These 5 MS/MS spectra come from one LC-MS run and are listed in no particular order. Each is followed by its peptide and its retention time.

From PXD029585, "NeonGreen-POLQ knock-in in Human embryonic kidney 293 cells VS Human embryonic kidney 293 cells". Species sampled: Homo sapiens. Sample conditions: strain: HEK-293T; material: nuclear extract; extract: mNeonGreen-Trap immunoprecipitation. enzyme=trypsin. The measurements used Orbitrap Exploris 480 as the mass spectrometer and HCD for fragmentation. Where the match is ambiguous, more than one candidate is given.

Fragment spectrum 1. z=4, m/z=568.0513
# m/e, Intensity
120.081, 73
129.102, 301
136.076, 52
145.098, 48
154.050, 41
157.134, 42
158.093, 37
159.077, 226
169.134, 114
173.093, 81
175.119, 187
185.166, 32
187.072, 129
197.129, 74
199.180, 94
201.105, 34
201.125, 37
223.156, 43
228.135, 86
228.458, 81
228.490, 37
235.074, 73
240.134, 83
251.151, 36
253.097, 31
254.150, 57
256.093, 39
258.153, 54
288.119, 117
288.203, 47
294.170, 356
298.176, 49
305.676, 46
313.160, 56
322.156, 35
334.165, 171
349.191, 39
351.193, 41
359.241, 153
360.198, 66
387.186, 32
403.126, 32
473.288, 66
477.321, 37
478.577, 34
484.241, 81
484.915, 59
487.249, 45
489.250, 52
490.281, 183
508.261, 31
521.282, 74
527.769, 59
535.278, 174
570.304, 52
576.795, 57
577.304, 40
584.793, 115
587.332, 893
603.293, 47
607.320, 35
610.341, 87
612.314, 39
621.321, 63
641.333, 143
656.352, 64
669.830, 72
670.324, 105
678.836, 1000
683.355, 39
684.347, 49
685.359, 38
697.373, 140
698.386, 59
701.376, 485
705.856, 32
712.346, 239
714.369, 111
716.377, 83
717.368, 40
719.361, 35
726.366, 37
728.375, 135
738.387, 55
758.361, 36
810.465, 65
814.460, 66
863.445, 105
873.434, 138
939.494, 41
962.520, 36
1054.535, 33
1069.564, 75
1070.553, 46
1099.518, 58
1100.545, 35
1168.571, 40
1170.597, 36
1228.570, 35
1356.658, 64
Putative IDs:
* KEAGTKEEPVTADVINPMALR [99%]
Interpreted peaks: y1 at 175.119 | y2 at 288.203 | y3 at 359.241 | y4 at 490.281 | y5 at 587.332 | y5²⁺ at 294.170 | y6 at 701.376 | y6²⁺ at 351.193 | y7 at 814.460 | y20³⁺ at 714.369 | b5 at 487.249 | b8 at 873.434 | b10 at 1069.564 | b10²⁺ at 535.278 | b11 at 1170.597 | b12²⁺ at 621.321 | b13 at 1356.658 | b13²⁺ at 678.836 | b14²⁺ at 728.375 | y1-NH3 at 158.093 | y5-NH3 at 570.304 | y6-NH3 at 684.347 | b2-H2O at 240.134 | b11-H2O²⁺ at 576.795 | b12-H2O²⁺ at 612.314 | b13-H2O²⁺ at 669.830 | b13-NH3²⁺ at 670.324 | b14-H2O²⁺ at 719.361 | int. TA-CO at 145.098 | int. GT at 159.077 | int. PV-CO at 169.134 | int. TA at 173.093 | int. PV at 197.129 | int. VT at 201.125 | int. IN at 228.135 | int. TAD at 288.119 | int. PVT at 298.176 | int. KEE at 387.186 | int. KEEP at 484.241
Probable co-eluting peptide: DASM[+15.9949]LNDELSHINAR, charge 3, m/z 567.93; its peaks: b2 at 187.072 | y3 at 360.198 | y5 at 610.341 | y6 at 697.373 | y10 at 1168.571
Retention time: 53.7 min

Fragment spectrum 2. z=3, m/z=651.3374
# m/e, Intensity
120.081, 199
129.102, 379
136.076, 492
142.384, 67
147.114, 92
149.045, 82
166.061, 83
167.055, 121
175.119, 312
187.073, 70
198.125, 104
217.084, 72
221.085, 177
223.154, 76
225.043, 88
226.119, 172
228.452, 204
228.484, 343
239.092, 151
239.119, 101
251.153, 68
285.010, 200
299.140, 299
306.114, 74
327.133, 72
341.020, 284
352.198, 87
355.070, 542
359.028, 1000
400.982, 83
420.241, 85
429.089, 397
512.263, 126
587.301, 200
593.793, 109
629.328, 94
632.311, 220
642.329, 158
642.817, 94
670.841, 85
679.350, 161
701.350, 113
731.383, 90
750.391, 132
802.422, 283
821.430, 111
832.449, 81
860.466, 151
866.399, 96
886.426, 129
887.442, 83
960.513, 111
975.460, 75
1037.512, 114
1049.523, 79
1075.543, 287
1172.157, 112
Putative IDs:
* THLQAQAASEIAVGHQYK [99%]
Interpreted peaks: y1 at 147.114 | y5 at 632.311 | y6 at 731.383 | y7 at 802.422 | y13²⁺ at 701.350 | b3 at 352.198 | b6 at 679.350 | b7 at 750.391 | b8 at 821.430 | b10 at 1037.512 | y1-H2O at 129.102 | immonium Y at 136.076
Retention time: 36.3 min

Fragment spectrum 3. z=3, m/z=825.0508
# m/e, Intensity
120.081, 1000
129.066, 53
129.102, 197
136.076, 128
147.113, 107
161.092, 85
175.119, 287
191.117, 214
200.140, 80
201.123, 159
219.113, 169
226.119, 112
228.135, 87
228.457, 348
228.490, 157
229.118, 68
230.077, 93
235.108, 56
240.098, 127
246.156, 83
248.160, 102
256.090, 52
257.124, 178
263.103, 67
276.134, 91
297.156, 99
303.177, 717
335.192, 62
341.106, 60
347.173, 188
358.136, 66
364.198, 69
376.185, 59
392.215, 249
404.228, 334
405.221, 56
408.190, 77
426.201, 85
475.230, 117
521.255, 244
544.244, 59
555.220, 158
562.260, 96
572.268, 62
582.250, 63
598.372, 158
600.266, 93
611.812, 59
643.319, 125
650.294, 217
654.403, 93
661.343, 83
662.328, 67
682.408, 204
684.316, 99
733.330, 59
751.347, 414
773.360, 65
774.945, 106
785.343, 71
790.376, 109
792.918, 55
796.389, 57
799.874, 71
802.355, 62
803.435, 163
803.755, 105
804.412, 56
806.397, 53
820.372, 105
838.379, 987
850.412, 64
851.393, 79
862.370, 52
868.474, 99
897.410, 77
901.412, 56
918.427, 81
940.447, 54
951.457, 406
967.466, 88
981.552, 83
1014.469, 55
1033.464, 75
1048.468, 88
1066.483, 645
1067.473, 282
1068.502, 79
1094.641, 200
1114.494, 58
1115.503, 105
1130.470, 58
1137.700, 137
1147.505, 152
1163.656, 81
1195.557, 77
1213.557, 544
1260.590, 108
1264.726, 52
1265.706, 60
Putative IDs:
* AFQQSVEQDNLFDISTEEGSTK [99%]
Interpreted peaks: y1 at 147.113 | y2 at 248.160 | y3 at 335.192 | y4 at 392.215 | y5 at 521.255 | y6 at 650.294 | y7 at 751.347 | y8 at 838.379 | y9 at 951.457 | y10 at 1066.483 | y11 at 1213.557 | b2 at 219.113 | b3 at 347.173 | b4 at 475.230 | b5 at 562.260 | b6 at 661.343 | b7 at 790.376 | b8 at 918.427 | b9 at 1033.464 | b10 at 1147.505 | b11 at 1260.590 | y1-H2O at 129.102 | y7-H2O at 733.330 | y8-H2O at 820.372 | y10-H2O at 1048.468 | y11-H2O at 1195.557 | b5-H2O at 544.244 | b6-H2O at 643.319 | b7-NH3 at 773.360 | b8-NH3 at 901.412 | b10-NH3 at 1130.470 | a2 at 191.117 | int. NL-CO at 200.140 | int. IS at 201.123 | int. NL at 228.135 | int. VE at 229.118 | int. DN at 230.077 | int. FD-CO at 235.108 | int. QQ at 257.124 | int. FD at 263.103 | int. FQ at 276.134 | int. QDN at 358.136 | int. LFD at 376.185 | immonium F at 120.081
Retention time: 71.6 min

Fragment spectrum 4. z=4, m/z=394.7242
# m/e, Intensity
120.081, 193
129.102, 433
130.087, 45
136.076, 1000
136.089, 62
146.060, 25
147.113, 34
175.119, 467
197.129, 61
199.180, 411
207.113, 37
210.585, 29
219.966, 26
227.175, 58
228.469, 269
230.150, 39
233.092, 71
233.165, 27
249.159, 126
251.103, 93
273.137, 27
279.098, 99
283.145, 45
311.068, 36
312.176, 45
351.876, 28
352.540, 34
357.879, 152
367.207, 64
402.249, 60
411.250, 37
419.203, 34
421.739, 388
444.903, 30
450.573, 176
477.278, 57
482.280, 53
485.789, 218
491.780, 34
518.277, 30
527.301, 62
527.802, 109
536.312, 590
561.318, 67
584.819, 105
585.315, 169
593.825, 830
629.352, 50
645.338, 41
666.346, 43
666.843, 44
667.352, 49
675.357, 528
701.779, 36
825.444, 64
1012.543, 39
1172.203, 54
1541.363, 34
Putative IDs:
* LIYDTKGRFAVHR [99%]
Interpreted peaks: y1 at 175.119 | y2 at 312.176 | y3 at 411.250 | y4 at 482.280 | y5 at 629.352 | y7²⁺ at 421.739 | y8²⁺ at 485.789 | y9²⁺ at 536.312 | y9³⁺ at 357.879 | y10²⁺ at 593.825 | y11²⁺ at 675.357 | y11³⁺ at 450.573 | b2 at 227.175 | y7-NH3 at 825.444 | y8-NH3²⁺ at 477.278 | y9-NH3²⁺ at 527.802 | y10-H2O²⁺ at 584.819 | y10-NH3²⁺ at 585.315 | y11-H2O²⁺ at 666.346 | y11-NH3²⁺ at 666.843 | a2 at 199.180 | int. TK at 230.150 | int. YD-CO at 251.103 | int. YD at 279.098 | immonium F at 120.081 | immonium Y at 136.076
Retention time: 34.1 min

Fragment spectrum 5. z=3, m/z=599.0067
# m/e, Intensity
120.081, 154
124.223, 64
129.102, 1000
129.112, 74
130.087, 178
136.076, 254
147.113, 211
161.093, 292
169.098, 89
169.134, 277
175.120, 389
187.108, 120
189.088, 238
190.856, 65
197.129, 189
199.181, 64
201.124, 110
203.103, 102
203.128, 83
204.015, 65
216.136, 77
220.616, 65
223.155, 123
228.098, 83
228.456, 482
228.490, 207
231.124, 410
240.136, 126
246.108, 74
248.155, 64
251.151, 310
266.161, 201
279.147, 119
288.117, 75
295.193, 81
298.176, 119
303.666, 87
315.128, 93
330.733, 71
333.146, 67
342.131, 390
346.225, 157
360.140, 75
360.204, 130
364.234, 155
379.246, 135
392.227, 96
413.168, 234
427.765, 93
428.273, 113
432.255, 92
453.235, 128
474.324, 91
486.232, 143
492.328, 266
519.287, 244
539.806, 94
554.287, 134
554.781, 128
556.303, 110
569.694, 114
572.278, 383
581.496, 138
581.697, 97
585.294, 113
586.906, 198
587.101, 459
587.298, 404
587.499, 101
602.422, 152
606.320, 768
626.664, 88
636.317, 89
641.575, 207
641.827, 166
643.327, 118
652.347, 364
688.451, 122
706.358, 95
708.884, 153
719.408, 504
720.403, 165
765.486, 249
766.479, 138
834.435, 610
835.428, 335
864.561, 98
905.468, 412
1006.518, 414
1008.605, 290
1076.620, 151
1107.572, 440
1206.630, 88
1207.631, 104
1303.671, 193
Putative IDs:
* KHLLPVTTADLSSKER [99%]
Interpreted peaks: y1 at 175.120 | y3 at 432.255 | y4 at 519.287 | y5 at 606.320 | y5²⁺ at 303.666 | y6 at 719.408 | y6²⁺ at 360.204 | y7 at 834.435 | y8 at 905.468 | y8²⁺ at 453.235 | y9 at 1006.518 | y10 at 1107.572 | y10²⁺ at 554.287 | y11 at 1206.630 | y12 at 1303.671 | y12²⁺ at 652.347 | y13²⁺ at 708.884 | b2 at 266.161 | b3 at 379.246 | b4 at 492.328 | b5²⁺ at 295.193 | b6 at 688.451 | b10 at 1076.620 | b2-H2O at 248.155 | b4-H2O at 474.324 | int. TAD at 288.117 | int. PVT at 298.176 | int. HLL at 364.234 | immonium R at 129.112 | y11 M+1 at 1207.631
Retention time: 35.1 min